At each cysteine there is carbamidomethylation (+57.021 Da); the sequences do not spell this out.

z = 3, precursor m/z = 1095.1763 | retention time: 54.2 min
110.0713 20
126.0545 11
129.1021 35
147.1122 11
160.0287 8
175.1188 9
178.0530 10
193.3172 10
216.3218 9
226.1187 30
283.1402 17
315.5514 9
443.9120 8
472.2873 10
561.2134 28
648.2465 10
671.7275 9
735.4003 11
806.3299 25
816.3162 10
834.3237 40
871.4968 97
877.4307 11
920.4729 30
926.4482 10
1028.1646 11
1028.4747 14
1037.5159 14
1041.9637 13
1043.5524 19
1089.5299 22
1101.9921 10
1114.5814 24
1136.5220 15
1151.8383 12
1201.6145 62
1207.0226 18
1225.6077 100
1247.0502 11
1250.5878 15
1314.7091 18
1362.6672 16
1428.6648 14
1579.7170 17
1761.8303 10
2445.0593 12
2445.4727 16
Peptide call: SDDKDSWPGQWDISSAGHISAGDPSLLSAQR
Estimated probability: 45%
Also possible: SDDKDSWPGQWDISSAGHISAGDPSLISAQR [45%]
Measured neutral mass: 3282.507 Da
Matched peaks (best match): 175.1188: y(1), 871.4968: y(8), 1043.5524: y(10), 1114.5814: y(11), 1201.6145: y(12), 1314.7091: y(13), 877.4307: y(18)^2, 1225.6077: y(24)^2, 561.2134: b(5), 648.2465: b(6), 834.3237: b(7), 1041.9637: b(19)^2, 1207.0226: b(23)^2, 816.3162: b(7)-18, 1247.0502: b(24)-17^2, 806.3299: a(7), 283.1402: int(PGQ), 110.0713: imm. H

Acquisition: The sample: organism: Brassica napus; material: rapeseed protein isolate; extract: alkaline extraction, acid precipitation, soluble at pH 7.2, ultrafiltration 3 kDa. The proteins had been digested by trypsin. Mass spectrometer: Orbitrap Exploris 480. Fragmentation method: HCD.